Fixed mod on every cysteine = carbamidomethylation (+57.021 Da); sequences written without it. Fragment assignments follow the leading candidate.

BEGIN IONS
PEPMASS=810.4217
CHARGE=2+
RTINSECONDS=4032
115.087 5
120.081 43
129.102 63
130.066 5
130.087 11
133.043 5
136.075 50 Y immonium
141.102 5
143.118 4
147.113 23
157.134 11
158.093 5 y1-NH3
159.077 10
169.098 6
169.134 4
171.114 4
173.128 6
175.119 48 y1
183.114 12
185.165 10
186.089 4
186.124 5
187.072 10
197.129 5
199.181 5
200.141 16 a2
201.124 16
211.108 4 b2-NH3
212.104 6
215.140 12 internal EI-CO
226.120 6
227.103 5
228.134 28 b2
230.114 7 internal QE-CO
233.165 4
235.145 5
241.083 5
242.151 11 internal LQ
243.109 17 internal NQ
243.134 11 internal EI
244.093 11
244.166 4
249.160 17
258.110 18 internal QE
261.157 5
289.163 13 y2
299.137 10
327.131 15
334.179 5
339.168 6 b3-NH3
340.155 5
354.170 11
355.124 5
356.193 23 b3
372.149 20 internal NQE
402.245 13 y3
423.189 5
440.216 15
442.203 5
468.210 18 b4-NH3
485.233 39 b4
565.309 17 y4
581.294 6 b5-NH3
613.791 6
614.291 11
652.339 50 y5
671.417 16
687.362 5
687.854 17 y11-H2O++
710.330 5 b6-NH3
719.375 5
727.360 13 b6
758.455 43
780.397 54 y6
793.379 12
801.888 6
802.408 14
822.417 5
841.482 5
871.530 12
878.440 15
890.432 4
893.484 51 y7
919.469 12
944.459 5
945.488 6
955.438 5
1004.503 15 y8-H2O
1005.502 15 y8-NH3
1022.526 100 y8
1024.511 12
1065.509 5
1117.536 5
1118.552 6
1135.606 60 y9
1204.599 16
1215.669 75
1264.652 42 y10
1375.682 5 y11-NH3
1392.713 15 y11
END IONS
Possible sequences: {"INQEIELQSYLNR": "very strong, 99%"}
Molecular formula: C70H114N20O24
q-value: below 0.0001
Taxon: Nasonia vitripennis

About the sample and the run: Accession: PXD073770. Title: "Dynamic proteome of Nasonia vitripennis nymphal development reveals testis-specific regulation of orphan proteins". This one is from Nasonia vitripennis. Digestion was done with trypsin. Analysis was carried out on Q Exactive HF.